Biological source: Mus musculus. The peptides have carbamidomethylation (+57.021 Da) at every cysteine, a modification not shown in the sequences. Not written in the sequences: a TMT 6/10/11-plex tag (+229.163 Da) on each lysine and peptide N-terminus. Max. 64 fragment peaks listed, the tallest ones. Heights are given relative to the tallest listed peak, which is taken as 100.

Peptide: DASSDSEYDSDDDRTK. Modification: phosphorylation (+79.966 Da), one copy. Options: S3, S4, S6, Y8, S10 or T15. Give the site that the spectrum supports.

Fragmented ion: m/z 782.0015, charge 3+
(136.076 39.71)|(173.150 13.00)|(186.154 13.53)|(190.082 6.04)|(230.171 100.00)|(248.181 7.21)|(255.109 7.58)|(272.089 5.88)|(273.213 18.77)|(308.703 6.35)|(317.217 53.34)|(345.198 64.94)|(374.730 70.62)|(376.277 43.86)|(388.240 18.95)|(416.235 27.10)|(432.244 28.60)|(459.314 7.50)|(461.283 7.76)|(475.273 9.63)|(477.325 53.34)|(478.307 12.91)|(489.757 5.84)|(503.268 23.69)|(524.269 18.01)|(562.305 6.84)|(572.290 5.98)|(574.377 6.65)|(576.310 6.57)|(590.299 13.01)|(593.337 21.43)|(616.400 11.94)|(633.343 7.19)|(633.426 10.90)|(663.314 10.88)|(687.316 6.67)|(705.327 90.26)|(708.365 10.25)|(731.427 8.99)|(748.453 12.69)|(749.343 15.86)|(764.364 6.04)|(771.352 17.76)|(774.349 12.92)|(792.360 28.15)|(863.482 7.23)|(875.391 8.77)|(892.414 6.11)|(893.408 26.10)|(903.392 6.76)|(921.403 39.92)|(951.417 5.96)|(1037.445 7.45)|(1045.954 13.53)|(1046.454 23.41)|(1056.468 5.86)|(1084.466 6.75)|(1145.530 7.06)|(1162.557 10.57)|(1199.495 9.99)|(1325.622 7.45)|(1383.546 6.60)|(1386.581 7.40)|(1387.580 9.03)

The modified site is S10, giving DASSDSEYDS[+79.9663]DDDRTK. The fragment evidence, b8+ at 1084.466 and b9+ at 1199.495, agrees with S10 but not with Y8. With the modification on S10 there is a fit to b6+ at 792.360, b8+ at 1084.466 and b9+ at 1199.495; with it on S6 there is not. Placement on S10 fits y3++ at 317.217, y4++ at 374.730 and y2+ at 477.325; placement on T15 does not.

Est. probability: 99%
Assignments:
  136.08 imm Y
  230.17 tag ion
  308.70 y3-NH3++
  317.22 y3++
  345.20 b1+
  374.73 y4++
  376.28 y1+
  388.24 a2+
  416.24 b2+
  432.24 y5++
  459.31 y2-H2O+
  475.27 a3+
  477.33 y2+
  489.76 y6++
  503.27 b3+
  524.27 y7-H3PO4++
  562.31 a4+
  572.29 b4-H2O+
  590.30 b4+
  616.40 y3-NH3+
  633.43 y3+
  663.31 y9-H3PO4++
  687.32 b5-H2O+
  705.33 b5+
  731.43 y4-NH3+
  748.45 y4+
  749.34 parent-H3PO4+++
  764.36 a6+
  771.35 y11-H3PO4++
  774.35 b6-H2O+
  792.36 b6+
  863.48 y5+
  893.41 a7+
  903.39 b7-H2O+
  921.40 b7+
  951.42 y15-H3PO4++
  1056.47 a8+
  1084.47 b8+
  1162.56 y8-H3PO4+
  1199.50 b9+
  1325.62 y9-H3PO4+
  1383.55 b11-H3PO4+